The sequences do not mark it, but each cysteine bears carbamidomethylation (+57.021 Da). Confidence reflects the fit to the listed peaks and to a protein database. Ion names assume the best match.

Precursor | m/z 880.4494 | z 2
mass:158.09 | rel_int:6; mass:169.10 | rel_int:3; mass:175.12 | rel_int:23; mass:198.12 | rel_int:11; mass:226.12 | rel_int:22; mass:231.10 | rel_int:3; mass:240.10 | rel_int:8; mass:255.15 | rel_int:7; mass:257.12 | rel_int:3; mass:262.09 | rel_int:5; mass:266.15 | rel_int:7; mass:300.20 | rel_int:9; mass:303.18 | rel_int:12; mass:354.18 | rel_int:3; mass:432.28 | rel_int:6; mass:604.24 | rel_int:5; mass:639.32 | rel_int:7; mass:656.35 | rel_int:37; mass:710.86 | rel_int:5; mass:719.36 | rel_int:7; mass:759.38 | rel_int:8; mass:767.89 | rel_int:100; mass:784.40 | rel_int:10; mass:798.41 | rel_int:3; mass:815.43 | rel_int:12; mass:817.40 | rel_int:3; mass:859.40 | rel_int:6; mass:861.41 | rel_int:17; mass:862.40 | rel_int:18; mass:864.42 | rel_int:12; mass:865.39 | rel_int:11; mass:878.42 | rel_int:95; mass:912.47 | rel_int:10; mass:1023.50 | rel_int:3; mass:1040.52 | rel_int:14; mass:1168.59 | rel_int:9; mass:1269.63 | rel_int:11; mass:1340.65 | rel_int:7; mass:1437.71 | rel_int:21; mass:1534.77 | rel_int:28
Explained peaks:
y1 +R	175.12
y2 +Q	303.18
y5 +PQQ	656.35
y6 +Q	784.40
y7 +Q	912.47
y8 +Q	1040.52
y9 +Q	1168.59
y10 +T	1269.63
y11 +A	1340.65
y12 +P	1437.71
y12²⁺	719.36
y13 +P	1534.77
y13²⁺	767.89
b2 +PQ	226.12
y1-NH3	158.09
y5-NH3	639.32
y8-NH3	1023.50
y12-NH3²⁺	710.86
y13-NH3²⁺	759.38
a2	198.12
internal PA	169.10
internal QQ	257.12
internal PPA	266.15
internal QQP	354.18
First choice: PQPPATQQQQPQQQR
Chance of being right: 0.99
Not ruled out: -
Molecular formula: C73H118N26O25 | Theoretical neutral mass: 1758.8761 Da | Protein match: Heterogeneous nuclear ribonucleoprotein U (HNRNPU, Q00839) | Protein's organism: Homo sapiens | Measured neutral mass: 1758.884 Da | Order taken from the database: P1-Q2, P11-Q13

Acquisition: The origin of the sample is Homo sapiens. HEK-293 cell proteins digested for shotgun proteomics, peptides fractionated, analysed by LC-MS/MS on a Q Exactive at high resolution. The sample: strain: HEK-293; material: cells; method: Q Exactive shotgun LC-MS/MS. The method of fragmentation was HCD.